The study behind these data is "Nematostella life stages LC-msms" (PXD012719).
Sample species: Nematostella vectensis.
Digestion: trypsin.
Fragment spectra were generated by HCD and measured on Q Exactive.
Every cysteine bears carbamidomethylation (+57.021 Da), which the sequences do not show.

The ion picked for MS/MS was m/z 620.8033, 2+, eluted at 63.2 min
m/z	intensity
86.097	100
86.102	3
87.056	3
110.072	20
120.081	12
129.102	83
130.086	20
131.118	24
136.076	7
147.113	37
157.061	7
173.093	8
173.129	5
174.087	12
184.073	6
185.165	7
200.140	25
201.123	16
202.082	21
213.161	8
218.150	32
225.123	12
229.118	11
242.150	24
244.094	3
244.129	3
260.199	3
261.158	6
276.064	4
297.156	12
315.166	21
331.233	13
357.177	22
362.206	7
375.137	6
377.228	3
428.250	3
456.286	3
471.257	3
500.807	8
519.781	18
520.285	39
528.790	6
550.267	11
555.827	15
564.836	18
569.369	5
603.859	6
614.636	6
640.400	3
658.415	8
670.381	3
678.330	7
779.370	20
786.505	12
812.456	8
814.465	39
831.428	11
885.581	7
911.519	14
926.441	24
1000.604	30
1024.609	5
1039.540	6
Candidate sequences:
#1 NSLFTQGMTNK, probability 99%
Modified residues: none | Error: +0.2 ppm | Explained intensity: 43% | Bonds covered: 8 of 10 | Species: Nematostella vectensis | Neutral mass: 1239.592 Da | Order not shown by the fragments: N1-S2, G7-M8
Ion assignments: 86.10 (immonium L/I), 87.06 (a1), 120.08 (immonium F), 129.10 (y1-H2O), 130.09 (y1-NH3), 147.11 (y1), 174.09 (a2), 184.07 (b2-H2O), 202.08 (b2), 244.13 (y2-NH3), 261.16 (y2), 297.16 (b3-H2O), 315.17 (b3), 362.21 (y3), 550.27 (y5), 678.33 (y6), 779.37 (y7), 926.44 (y8), 1039.54 (y9)
Probably mixed in: LQDVKDIVIAK (2+), giving 218.15 (y2), 242.15 (b2), 331.23 (y3), 357.18 (b3), 658.42 (y6), 786.51 (y7), 812.46 (b7), 885.58 (y8), 911.52 (b8), 1000.60 (y9), 1024.61 (b9)